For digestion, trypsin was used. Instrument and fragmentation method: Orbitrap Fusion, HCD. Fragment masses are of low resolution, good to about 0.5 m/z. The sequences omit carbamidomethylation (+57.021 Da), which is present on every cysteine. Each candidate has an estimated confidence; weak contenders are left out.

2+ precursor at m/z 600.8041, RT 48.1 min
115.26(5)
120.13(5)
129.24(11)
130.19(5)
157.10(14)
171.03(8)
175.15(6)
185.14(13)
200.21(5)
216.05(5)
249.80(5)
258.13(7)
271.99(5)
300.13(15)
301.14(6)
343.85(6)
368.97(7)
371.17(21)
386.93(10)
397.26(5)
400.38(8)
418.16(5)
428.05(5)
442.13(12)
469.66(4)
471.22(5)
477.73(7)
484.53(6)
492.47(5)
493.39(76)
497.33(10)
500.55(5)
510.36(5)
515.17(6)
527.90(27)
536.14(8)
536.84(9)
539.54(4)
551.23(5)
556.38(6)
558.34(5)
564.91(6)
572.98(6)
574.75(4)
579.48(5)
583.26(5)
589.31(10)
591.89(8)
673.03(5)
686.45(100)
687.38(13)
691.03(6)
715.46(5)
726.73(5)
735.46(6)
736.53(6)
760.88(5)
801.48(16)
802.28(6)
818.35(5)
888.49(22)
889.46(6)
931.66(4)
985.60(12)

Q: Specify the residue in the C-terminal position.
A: R = arginine.

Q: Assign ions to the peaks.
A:
120.13	F immonium
129.24	b2+
157.10	y1-H2O+
175.15	y1+
216.05	b3+
371.17	y3+
400.38	b5+
442.13	y4+
493.39	y9++
497.33	b6-H2O+
515.17	b6+
527.90	y10-H2O++
536.84	y10++
589.31	y5+
591.89	precursor-H2O++
686.45	y6+
687.38	y6+ 13C
801.48	y7+
802.28	y7+ 13C
888.49	y8+
889.46	y8+ 13C
985.60	y9+

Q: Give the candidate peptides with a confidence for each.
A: AGSPSDPFAPVR
Probability correct: 0.99

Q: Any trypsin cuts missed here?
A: None were missed.

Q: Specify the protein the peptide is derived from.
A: LUD domain-containing protein (KEC54_14755, A0AAX3W8V6), residues 54 to 65.

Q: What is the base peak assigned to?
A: The annotation at m/z 686.45 is y6+, which stands for the last 6 residues (PFAPVR), charge 1+.

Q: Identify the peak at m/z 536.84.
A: The peak at m/z 536.84 is the ion y10++, which here means the last 10 residues (SPSDPFAPVR), charge 2+.